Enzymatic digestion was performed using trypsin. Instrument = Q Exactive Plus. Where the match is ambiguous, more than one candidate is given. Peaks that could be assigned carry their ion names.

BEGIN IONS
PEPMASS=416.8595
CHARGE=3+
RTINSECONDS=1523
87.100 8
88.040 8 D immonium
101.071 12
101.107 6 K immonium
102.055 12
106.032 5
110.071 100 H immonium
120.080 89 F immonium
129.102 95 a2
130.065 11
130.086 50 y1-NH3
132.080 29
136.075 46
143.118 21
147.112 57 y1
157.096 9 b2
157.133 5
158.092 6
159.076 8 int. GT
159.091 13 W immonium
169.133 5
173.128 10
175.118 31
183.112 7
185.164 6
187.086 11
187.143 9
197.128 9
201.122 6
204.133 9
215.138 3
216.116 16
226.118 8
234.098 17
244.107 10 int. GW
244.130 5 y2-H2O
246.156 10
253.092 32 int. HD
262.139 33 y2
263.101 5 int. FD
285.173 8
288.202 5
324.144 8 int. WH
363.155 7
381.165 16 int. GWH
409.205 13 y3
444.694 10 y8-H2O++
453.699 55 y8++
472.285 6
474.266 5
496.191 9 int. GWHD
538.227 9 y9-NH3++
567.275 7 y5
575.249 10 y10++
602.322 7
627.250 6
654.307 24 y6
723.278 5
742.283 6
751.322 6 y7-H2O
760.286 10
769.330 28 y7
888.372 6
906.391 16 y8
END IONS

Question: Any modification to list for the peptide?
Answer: None.

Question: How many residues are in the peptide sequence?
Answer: It has 11 residues.

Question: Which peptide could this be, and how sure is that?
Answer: VGWHDSGTFDK, high

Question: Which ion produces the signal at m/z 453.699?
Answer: m/z 453.699, ion y8++, the last 8 residues (HDSGTFDK), charge 2+.

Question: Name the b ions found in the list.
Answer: b2.

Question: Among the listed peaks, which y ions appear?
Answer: y1, y2, y3, y5, y6, y7, y8 and y10.

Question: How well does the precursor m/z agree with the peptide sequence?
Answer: The error is -0.3 ppm relative to the theoretical m/z of 416.8596.